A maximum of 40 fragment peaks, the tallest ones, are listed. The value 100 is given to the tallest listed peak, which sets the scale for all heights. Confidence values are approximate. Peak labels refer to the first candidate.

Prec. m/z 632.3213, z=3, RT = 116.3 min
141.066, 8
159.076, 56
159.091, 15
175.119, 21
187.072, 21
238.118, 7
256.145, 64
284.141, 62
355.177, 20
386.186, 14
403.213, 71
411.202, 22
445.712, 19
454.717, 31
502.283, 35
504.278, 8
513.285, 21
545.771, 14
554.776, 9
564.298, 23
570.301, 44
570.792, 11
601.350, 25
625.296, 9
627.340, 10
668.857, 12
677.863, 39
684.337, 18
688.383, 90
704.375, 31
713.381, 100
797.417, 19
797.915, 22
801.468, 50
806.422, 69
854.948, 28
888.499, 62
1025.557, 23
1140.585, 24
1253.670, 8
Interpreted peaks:
y(1)	175.119
y(3)	403.213
y(4)	502.283
y(5)	601.350
y(6)	688.383
y(7)	801.468
y(8)	888.499
y(9)	1025.557
y(9)^2	513.285
y(10)	1140.585
y(10)^2	570.792
y(11)	1253.670
y(11)^2	627.340
y(12)^2	677.863
y(13)^2	713.381
y(14)^2	806.422
y(15)^2	854.948
y(15)^3	570.301
b(2)	187.072
y(3)-NH3	386.186
y(9)-H2O^2	504.278
y(12)-H2O^2	668.857
y(13)-H2O^2	704.375
y(14)-H2O^2	797.417
y(14)-NH3^2	797.915
a(2)	159.076
internal PW-CO	256.145
internal PW	284.141
internal APW	355.177
internal PWATID	684.337
imm W	159.091
Sequence: DAPWATIDHSLSVVPMR
P(correct): 99%
Mods: none | Calculated mass: 1893.9407 Da | Precursor mass error: +0.7 ppm | Explained intensity: 89% | Bond coverage: 14 of 16 | Order not shown by the fragments: D1-A2, P15-M16

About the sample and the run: Digest: trypsin. MS/MS acquired on Q Exactive.